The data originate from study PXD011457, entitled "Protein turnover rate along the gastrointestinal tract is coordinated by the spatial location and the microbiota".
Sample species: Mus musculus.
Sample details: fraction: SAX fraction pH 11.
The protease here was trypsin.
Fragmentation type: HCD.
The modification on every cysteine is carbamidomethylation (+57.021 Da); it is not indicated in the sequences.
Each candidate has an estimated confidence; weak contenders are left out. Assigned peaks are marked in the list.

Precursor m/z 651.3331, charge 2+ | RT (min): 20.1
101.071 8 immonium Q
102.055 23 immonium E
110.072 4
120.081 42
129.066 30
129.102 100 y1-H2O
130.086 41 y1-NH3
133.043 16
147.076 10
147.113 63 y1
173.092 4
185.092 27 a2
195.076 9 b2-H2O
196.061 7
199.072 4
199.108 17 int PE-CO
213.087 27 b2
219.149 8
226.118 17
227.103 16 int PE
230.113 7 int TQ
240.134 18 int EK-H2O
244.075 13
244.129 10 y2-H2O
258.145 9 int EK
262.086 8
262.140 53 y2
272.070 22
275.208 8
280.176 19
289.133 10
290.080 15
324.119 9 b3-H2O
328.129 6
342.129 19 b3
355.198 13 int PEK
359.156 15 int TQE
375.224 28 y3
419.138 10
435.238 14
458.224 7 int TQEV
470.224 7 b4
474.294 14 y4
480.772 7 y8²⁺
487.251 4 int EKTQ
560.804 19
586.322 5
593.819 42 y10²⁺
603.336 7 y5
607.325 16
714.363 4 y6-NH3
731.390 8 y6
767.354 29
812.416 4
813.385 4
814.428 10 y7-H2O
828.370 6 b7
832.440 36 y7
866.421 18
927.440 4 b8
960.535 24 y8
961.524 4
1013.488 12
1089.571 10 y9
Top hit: DPEKTQEVLDK
Estimated confidence: 99%
Modifications: none
Chemical formula: C55H92N14O22
Monoisotopic mass: 1300.6511 Da
Explained intensity: 65%
Bonds covered: 10 of 10
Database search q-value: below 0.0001
Protein: Long-chain-fatty-acid--CoA ligase 5 (Acsl5, Q8JZR0)
Position in protein: 507-517
Order not fixed by the main ion series: none
Another precursor seems to contribute: ECFVCTACKK (2+), giving y2 275.208, b2 290.080, y3 435.238, y5 607.325, y6 767.354, y7 866.421, y8 1013.488